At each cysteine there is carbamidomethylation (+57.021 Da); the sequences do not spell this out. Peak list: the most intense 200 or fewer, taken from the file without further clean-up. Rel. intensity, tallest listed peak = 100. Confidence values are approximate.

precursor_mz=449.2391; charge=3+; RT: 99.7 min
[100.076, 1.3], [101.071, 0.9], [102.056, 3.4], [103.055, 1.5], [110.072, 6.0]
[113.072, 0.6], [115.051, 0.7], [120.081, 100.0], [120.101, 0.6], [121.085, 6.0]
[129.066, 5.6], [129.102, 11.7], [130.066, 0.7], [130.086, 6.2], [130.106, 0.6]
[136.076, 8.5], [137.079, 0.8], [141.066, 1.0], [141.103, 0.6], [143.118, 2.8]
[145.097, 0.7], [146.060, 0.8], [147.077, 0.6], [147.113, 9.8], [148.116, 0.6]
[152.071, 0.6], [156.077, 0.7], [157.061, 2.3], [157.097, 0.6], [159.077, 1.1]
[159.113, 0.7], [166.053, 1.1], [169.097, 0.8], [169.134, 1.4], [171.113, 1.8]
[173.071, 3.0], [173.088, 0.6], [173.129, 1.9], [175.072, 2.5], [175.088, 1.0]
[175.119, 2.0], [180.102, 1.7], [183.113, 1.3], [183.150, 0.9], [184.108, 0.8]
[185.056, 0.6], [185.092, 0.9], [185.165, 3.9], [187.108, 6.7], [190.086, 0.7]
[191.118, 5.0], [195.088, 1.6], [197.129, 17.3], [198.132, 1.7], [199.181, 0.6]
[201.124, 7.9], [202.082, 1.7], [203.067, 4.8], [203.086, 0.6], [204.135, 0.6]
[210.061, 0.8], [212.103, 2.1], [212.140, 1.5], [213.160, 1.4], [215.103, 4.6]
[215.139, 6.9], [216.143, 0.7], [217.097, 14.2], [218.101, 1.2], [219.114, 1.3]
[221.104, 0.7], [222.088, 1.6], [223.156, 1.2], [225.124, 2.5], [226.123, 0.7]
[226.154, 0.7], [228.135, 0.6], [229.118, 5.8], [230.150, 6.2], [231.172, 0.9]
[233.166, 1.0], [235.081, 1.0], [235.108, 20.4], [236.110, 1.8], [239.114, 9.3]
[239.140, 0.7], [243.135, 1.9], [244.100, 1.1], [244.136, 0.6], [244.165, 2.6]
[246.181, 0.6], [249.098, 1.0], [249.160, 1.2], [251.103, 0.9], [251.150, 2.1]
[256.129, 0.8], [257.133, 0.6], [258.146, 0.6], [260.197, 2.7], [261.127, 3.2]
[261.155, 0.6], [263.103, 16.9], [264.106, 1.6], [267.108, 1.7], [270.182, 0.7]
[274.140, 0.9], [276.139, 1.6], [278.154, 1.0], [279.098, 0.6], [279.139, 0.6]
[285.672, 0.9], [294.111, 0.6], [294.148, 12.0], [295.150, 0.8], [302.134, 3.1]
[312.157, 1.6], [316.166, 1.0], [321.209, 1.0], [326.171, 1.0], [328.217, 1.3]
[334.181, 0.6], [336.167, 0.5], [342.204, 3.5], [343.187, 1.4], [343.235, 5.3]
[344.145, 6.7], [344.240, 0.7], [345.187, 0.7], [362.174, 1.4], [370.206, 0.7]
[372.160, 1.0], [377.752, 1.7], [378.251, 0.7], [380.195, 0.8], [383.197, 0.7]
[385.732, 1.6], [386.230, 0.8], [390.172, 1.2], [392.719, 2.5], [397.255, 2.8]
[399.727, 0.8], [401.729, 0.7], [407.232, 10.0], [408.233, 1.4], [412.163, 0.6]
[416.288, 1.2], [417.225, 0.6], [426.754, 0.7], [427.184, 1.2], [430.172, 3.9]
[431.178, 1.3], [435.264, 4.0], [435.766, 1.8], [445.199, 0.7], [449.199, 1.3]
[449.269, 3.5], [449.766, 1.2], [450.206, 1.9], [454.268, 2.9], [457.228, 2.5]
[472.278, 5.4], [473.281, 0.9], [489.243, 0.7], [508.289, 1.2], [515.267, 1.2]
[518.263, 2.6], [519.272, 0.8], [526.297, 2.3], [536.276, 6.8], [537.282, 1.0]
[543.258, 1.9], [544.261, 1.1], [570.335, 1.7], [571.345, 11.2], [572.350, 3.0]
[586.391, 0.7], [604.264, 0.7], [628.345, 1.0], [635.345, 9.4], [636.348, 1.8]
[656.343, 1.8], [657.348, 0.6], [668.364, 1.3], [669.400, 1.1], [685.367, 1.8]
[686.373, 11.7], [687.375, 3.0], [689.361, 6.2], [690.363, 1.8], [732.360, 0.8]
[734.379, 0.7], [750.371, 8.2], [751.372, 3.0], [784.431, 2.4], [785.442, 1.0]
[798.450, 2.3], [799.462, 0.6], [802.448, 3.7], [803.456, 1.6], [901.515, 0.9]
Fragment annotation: 129.102 = y_1-H2O; 147.113 = y_1; 136.076 = Y immonium; 215.139 = a_2; 689.361 = y_5; 130.086 = y_1-NH3; 110.072 = H immonium; 802.448 = y_6; 102.056 = a_1; 397.255 = y_3; 260.197 = y_2; 392.719 = y_6-H2O++; 225.124 = b_2-H2O; 784.431 = y_6-H2O; 526.297 = y_4; 243.135 = b_2; 690.363 = y_5 13C; 312.157 = b_3-H2O; 803.456 = y_6 13C; 508.289 = y_4-H2O; 427.184 = b_4-H2O; 901.515 = y_7; 137.079 = Y immonium 13C; 445.199 = b_4; 401.729 = y_6++; 345.187 = y_5++; 216.143 = a_2 13C; 244.136 = b_2 13C; 130.106 = y_1-H2O 13C; 148.116 = y_1 13C
Plausible peptides: {"EISDVLYEHIK": "90%"}
Modifications: none; Theoretical neutral mass: 1344.6925 Da; Error: +2.2 ppm; Bonds covered: 8 of 10; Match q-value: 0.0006; Protein: Vacuolar protein-sorting-associated protein 36 (vps-36, Q19519); Location: 247-257; Organism: Caenorhabditis elegans; Neutral mass: 1344.695 Da; Order not fixed by the main ion series: E1-I2, S3-D4

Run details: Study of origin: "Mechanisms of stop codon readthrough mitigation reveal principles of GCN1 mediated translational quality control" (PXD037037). Species listed for the study: Caenorhabditis elegans and Homo sapiens. Proteins were digested with trypsin. Acquisition details: instrument Q Exactive HF, fragmentation HCD.